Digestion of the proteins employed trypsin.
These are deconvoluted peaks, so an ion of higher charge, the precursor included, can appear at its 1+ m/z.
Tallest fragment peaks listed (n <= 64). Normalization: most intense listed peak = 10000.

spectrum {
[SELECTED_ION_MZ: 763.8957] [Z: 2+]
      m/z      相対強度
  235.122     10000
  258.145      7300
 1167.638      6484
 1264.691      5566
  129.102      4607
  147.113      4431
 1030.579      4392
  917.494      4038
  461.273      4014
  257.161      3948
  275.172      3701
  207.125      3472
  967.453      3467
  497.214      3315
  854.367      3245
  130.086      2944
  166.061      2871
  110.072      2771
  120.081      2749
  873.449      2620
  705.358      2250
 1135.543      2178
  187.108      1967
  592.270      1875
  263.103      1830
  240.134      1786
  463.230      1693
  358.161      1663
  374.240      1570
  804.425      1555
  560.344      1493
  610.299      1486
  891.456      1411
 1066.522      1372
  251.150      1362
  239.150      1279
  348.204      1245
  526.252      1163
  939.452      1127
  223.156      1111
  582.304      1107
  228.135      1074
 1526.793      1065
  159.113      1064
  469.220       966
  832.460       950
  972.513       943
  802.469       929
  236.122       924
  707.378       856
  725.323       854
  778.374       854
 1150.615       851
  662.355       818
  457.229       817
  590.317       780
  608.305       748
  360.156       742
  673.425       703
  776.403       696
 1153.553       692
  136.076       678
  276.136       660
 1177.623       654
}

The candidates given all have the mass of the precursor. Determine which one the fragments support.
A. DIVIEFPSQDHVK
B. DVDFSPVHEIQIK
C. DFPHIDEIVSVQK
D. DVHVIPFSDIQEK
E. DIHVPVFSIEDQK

Candidate C: DFPHIDEIVSVQK.

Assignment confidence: 0.99
Assignments: 110.072 [H immonium], 120.081 [F immonium], 129.102 [y1-18], 130.086 [y1-17], 147.113 [y1], 159.113 [internal VS-28], 187.108 [internal VS], 207.125 [internal PH-28], 223.156 [internal HI-28], 228.135 [internal VQ], 235.122 [internal PH], 251.150 [internal HI], 257.161 [y2-18], 258.145 [y2-17], 263.103 [b2], 275.172 [y2], 348.204 [internal PHI], 358.161 [internal IDE], 360.156 [b3], 374.240 [y3], 457.229 [internal DEIV], 461.273 [y4], 463.230 [internal PHID], 469.220 [a4], 497.214 [b4], 560.344 [y5], 582.304 [a5], 592.270 [internal PHIDE], 610.299 [b5], 673.425 [y6], 705.358 [internal PHIDEI], 725.323 [b6], 802.469 [y7], 854.367 [b7], 917.494 [y8], 939.452 [a8], 967.453 [b8], 1030.579 [y9], 1066.522 [b9], 1135.543 [b10-18], 1150.615 [y10-17], 1153.553 [b10], 1167.638 [y10], 1264.691 [y11], 1526.793 [prec]